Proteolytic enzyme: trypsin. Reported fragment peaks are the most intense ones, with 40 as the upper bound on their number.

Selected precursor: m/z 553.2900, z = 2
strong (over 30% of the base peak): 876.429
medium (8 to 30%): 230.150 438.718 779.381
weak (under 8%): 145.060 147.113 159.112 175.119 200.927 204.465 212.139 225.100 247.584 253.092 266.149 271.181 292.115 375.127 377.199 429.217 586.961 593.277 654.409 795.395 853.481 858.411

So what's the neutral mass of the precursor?
Applying (m/z − 1.00728) × 2 yields 1104.565 Da.

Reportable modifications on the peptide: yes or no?
None.

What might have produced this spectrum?
TKPSVSETEK (99%)

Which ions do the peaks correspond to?
147.113 [y1] | 377.199 [y3] | 593.277 [y5] | 779.381 [y7] | 876.429 [y8] | 438.718 [y8²⁺] | 230.150 [b2] | 858.411 [y8-H2O] | 212.139 [b2-H2O]

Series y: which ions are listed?
y1, y3, y5, y7 and y8.

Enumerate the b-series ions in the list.
b2.

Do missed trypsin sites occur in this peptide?
Missed cleavages: none.

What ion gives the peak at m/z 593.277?
The identity of the m/z 593.277 peak is y5: the last 5 residues (SETEK), charge 1+.